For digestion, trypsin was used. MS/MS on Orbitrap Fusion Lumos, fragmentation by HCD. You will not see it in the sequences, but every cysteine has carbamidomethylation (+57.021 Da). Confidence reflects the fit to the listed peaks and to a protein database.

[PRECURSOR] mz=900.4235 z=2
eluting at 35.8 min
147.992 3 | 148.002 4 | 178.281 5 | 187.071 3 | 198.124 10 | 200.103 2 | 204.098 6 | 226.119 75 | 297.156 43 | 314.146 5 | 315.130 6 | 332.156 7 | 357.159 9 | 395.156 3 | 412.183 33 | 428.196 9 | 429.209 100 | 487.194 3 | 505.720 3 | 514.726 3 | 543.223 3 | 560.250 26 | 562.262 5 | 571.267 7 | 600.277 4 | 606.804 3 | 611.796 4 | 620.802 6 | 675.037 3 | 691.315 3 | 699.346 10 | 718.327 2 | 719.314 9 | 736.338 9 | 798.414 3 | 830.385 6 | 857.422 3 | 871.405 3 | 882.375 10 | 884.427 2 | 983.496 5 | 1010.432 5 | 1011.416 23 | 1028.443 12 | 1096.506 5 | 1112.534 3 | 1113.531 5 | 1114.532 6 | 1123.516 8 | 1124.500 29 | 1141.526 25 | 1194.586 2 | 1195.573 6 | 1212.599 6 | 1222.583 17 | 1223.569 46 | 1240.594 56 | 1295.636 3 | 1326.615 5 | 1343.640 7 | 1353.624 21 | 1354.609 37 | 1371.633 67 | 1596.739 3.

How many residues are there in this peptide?
Peptide length = 16 residues.

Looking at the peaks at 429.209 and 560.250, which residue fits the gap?
The match is methionine (M): gap 131.041, residue mass 131.040.

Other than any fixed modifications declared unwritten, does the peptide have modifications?
Modifications to report: none.

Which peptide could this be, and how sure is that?
QEGQVGHYELVMPQAN (99%)

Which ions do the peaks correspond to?
y2 +AN 204.098; y3 +Q 332.156; y4 +P 429.209; y5 +M 560.250; b3 +QEG 315.130; b7 736.338; b9 +YE 1028.443; b9 2+ 514.726; b10 +L 1141.526; b10 2+ 571.267; b11 +V 1240.594; b11 2+ 620.802; b12 +M 1371.633; b14 +PQ 1596.739; y2-NH3 187.071; y3-H2O 314.146; y4-NH3 412.183; y5-NH3 543.223; b7-H2O 718.327; b7-NH3 719.314; b8-NH3 882.375; b9-H2O 1010.432; b9-NH3 1011.416; b9-H2O 2+ 505.720; b10-H2O 1123.516; b10-NH3 1124.500; b10-H2O 2+ 562.262; b11-H2O 1222.583; b11-NH3 1223.569; b11-H2O 2+ 611.796; b12-H2O 1353.624; b12-NH3 1354.609; a10 1113.531; a11 1212.599; a12 1343.640; int(PQ-CO) 198.124; int(QA) 200.103; int(PQ) 226.119; int(PQA) 297.156; int(MPQ) 357.159; int(MPQA) 428.196; int(GHYE) 487.194; a10 M+1 1114.532

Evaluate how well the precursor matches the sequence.
Error +0.9 ppm vs. calculated m/z 900.4227.